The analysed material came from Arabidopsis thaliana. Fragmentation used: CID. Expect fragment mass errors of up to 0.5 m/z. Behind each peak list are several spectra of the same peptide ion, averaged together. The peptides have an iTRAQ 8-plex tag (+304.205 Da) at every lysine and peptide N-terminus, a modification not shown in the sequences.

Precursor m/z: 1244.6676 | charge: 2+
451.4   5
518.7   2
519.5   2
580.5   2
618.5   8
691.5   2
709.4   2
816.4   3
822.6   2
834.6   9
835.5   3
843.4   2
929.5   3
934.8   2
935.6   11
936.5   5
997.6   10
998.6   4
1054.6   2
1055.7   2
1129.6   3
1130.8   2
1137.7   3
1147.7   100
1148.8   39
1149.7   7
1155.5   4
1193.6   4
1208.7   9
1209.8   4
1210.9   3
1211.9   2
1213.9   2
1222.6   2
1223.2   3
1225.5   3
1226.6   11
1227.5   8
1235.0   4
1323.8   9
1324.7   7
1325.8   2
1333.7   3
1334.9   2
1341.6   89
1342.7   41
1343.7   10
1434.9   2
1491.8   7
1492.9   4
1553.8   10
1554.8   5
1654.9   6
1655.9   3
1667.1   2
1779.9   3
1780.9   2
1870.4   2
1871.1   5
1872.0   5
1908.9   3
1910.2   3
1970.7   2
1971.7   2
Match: TIVSEYGTADPDLLEEK - 99%
Modifications: only the fixed ones | Elemental formula: C96[13C]14H178N24[15N]2O38 | Intensity explained: 86% | Cleavages seen: 13 of 16 | Species: Arabidopsis thaliana | Order not shown by the fragments: T1-I2, S4-E5, P11-D12
Peak labels:
451.4 y1 +K
580.5 y2 +E
709.4 y3 +E
822.6 y4 +L
935.6 y5 +L
1147.7 y7 +PD
1333.7 y9 +AD
1434.9 y10 +T
1491.8 y11 +G
1654.9 y12 +Y
519.5 b2 +TI
618.5 b3 +V
834.6 b5 +SE
997.6 b6 +Y
1054.6 b7 +G
1226.6 b9 +TA
1341.6 b10 +D
1553.8 b12 +PD
1779.9 b14 +LL
1908.9 b15 +E
691.5 y3-H2O
1129.6 y7-H2O
816.4 b5-H2O
1137.7 b8-H2O
1208.7 b9-H2O
1323.8 b10-H2O
835.5 b5 isotope
936.5 y5 isotope
998.6 b6 isotope
1055.7 b7 isotope
1130.8 y7-H2O isotope
1148.8 y7 isotope
1209.8 b9-H2O isotope
1227.5 b9 isotope
1324.7 b10-H2O isotope
1334.9 y9 isotope
1342.7 b10 isotope
1492.9 y11 isotope
1554.8 b12 isotope
1655.9 y12 isotope
1780.9 b14 isotope